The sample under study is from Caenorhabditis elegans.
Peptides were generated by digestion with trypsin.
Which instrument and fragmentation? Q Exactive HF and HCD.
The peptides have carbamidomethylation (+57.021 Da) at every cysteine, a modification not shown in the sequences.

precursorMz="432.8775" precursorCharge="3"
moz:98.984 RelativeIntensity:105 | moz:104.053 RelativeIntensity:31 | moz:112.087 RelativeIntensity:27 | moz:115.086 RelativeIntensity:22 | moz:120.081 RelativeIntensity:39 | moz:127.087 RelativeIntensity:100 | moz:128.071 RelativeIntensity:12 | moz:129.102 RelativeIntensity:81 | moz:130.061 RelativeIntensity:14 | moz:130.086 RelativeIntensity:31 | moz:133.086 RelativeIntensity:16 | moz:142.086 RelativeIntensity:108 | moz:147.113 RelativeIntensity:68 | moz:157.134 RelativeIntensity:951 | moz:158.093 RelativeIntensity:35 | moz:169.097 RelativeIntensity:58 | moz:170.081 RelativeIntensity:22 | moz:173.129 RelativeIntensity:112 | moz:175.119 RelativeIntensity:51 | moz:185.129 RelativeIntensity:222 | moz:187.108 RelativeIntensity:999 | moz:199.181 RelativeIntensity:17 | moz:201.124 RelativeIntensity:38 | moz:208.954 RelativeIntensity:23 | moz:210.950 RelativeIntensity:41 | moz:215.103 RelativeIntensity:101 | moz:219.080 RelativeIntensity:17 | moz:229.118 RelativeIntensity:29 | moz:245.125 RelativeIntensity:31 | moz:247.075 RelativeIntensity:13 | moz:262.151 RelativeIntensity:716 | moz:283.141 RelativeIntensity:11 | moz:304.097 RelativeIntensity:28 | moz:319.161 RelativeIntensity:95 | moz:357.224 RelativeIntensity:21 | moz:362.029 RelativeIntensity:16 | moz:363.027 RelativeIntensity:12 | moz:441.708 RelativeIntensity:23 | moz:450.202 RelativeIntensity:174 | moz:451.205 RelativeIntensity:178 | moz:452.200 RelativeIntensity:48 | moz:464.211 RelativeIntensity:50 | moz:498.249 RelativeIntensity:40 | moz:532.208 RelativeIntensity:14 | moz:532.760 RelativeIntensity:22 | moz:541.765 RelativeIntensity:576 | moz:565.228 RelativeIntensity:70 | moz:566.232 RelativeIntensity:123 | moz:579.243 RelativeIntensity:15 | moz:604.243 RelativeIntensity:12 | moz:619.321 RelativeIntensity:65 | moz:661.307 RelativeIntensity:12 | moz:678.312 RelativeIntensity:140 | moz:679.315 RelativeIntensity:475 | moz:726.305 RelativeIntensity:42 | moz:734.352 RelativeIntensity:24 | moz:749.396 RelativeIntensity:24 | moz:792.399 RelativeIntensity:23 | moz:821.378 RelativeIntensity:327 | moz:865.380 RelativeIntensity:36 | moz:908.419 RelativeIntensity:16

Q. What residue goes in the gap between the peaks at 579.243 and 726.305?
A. The spacing comes out at 147.062. That corresponds to phenylalanine (F), residue mass 147.068.

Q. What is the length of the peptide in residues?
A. Residue count: 11.

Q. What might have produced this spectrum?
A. DVSIRFDSDSR (0.99)

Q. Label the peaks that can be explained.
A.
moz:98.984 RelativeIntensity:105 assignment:unassigned | moz:104.053 RelativeIntensity:31 assignment:unassigned | moz:112.087 RelativeIntensity:27 assignment:imm R-NH3 | moz:115.086 RelativeIntensity:22 assignment:unassigned | moz:120.081 RelativeIntensity:39 assignment:imm F | moz:127.087 RelativeIntensity:100 assignment:unassigned | moz:128.071 RelativeIntensity:12 assignment:unassigned | moz:129.102 RelativeIntensity:81 assignment:unassigned | moz:130.061 RelativeIntensity:14 assignment:unassigned | moz:130.086 RelativeIntensity:31 assignment:unassigned | moz:133.086 RelativeIntensity:16 assignment:unassigned | moz:142.086 RelativeIntensity:108 assignment:unassigned | moz:147.113 RelativeIntensity:68 assignment:unassigned | moz:157.134 RelativeIntensity:951 assignment:unassigned | moz:158.093 RelativeIntensity:35 assignment:y1-NH3+ | moz:169.097 RelativeIntensity:58 assignment:unassigned | moz:170.081 RelativeIntensity:22 assignment:unassigned | moz:173.129 RelativeIntensity:112 assignment:SI-CO internal | moz:175.119 RelativeIntensity:51 assignment:y1+ | moz:185.129 RelativeIntensity:222 assignment:unassigned | moz:187.108 RelativeIntensity:999 assignment:a2+ | moz:199.181 RelativeIntensity:17 assignment:unassigned | moz:201.124 RelativeIntensity:38 assignment:SI internal | moz:208.954 RelativeIntensity:23 assignment:unassigned | moz:210.950 RelativeIntensity:41 assignment:unassigned | moz:215.103 RelativeIntensity:101 assignment:b2+ | moz:219.080 RelativeIntensity:17 assignment:unassigned | moz:229.118 RelativeIntensity:29 assignment:unassigned | moz:245.125 RelativeIntensity:31 assignment:y2-NH3+ | moz:247.075 RelativeIntensity:13 assignment:unassigned | moz:262.151 RelativeIntensity:716 assignment:y2+ | moz:283.141 RelativeIntensity:11 assignment:unassigned | moz:304.097 RelativeIntensity:28 assignment:unassigned | moz:319.161 RelativeIntensity:95 assignment:unassigned | moz:357.224 RelativeIntensity:21 assignment:SIR internal | moz:362.029 RelativeIntensity:16 assignment:unassigned | moz:363.027 RelativeIntensity:12 assignment:unassigned | moz:441.708 RelativeIntensity:23 assignment:y7++ | moz:450.202 RelativeIntensity:174 assignment:unassigned | moz:451.205 RelativeIntensity:178 assignment:unassigned | moz:452.200 RelativeIntensity:48 assignment:unassigned | moz:464.211 RelativeIntensity:50 assignment:y4+ | moz:498.249 RelativeIntensity:40 assignment:y8++ | moz:532.208 RelativeIntensity:14 assignment:unassigned | moz:532.760 RelativeIntensity:22 assignment:y9-H2O++ | moz:541.765 RelativeIntensity:576 assignment:y9++ | moz:565.228 RelativeIntensity:70 assignment:unassigned | moz:566.232 RelativeIntensity:123 assignment:unassigned | moz:579.243 RelativeIntensity:15 assignment:y5+ | moz:604.243 RelativeIntensity:12 assignment:unassigned | moz:619.321 RelativeIntensity:65 assignment:unassigned | moz:661.307 RelativeIntensity:12 assignment:unassigned | moz:678.312 RelativeIntensity:140 assignment:unassigned | moz:679.315 RelativeIntensity:475 assignment:unassigned | moz:726.305 RelativeIntensity:42 assignment:y6+ | moz:734.352 RelativeIntensity:24 assignment:unassigned | moz:749.396 RelativeIntensity:24 assignment:unassigned | moz:792.399 RelativeIntensity:23 assignment:unassigned | moz:821.378 RelativeIntensity:327 assignment:unassigned | moz:865.380 RelativeIntensity:36 assignment:y7-NH3+ | moz:908.419 RelativeIntensity:16 assignment:unassigned
Likely co-fragmented peptide: AILDMGDK (2+, m/z 431.72): 147.113 -> y1+ | 185.129 -> b2+ | 319.161 -> y3+ | 450.202 -> y4+ | 565.228 -> y5+ | 678.312 -> y6+